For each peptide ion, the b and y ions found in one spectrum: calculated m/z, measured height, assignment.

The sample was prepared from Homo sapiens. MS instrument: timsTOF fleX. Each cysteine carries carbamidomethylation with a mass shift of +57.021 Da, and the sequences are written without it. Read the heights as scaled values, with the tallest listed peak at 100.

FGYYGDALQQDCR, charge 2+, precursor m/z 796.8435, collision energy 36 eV
819.3777,98 = y6
890.4149,90 = y7
1005.4418,24 = y8
1015.4520,100 = b9
1062.4633,86 = y9

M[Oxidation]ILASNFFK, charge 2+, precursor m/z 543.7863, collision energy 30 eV
374.2108,15 = b3
646.3229,56 = b6
713.3617,100 = y6
793.3913,59 = b7
826.4457,38 = y7
939.5298,48 = y8

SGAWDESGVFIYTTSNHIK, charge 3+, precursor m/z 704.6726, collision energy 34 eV
855.9203,33 = y15++
948.9600,28 = y16++
963.4894,100 = y8
984.4785,35 = y17++
1036.4370,16 = b10
1076.5735,29 = y9
1223.6418,30 = y10

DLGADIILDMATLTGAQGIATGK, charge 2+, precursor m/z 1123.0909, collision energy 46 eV
585.2878,18 = b6
802.4418,16 = y9
903.4894,100 = y10
926.4829,45 = b9
1016.5735,60 = y11
1057.5234,96 = b10
1117.6212,79 = y12
1128.5605,78 = b11
1188.6583,67 = y13
1229.6083,42 = b12

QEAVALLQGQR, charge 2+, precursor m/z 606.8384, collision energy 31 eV
785.4628,67 = y7
884.5312,60 = y8
955.5684,100 = y9
1038.5579,57 = b10
1084.6110,54 = y10

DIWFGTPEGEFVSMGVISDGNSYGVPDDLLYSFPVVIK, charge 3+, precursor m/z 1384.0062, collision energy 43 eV
912.9927,15 = y16++
946.4305,45 = b8
952.5502,52 = y8
956.5088,82 = y17++
1003.4520,17 = b9
1042.0410,89 = y19++
1099.5544,48 = y20++
1143.0704,100 = y21++
1199.6124,78 = y22++

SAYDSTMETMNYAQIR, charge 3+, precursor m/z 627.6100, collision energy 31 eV
437.1667,73 = b4
885.3295,49 = b8
895.4454,100 = y7
897.3953,27 = y15++
986.3771,41 = b9
996.4931,77 = y8
1117.4176,55 = b10
1125.5358,93 = y9
1231.4606,15 = b11
1256.5762,50 = y10
1394.5239,73 = b12

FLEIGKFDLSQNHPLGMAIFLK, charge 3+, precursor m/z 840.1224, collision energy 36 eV
842.4480,100 = y15++
892.5325,43 = y8
915.9822,40 = y16++
950.4982,57 = b8
980.0297,87 = y17++
989.5853,65 = y9
1000.0089,21 = b18++
1008.5404,53 = y18++
1056.5510,72 = b19++
1129.6038,69 = y20++

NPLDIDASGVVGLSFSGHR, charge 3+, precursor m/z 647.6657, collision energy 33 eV
739.3621,40 = b7
803.4158,64 = y7
860.4373,43 = y8
865.4470,100 = y17++
883.4156,15 = b9
959.5057,64 = y9
982.4840,50 = b10

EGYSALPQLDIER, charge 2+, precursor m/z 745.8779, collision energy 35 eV
621.2878,100 = b6
718.3406,35 = b7
870.4680,61 = y7
959.4833,71 = b9
983.5520,44 = y8
1054.5891,44 = y9
1141.6212,40 = y10

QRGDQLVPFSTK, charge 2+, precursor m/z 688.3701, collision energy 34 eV
579.3137,78 = y5
797.4265,25 = b7
919.5247,87 = y8
1041.5476,100 = b9
1091.5731,77 = y10
1128.5796,72 = b10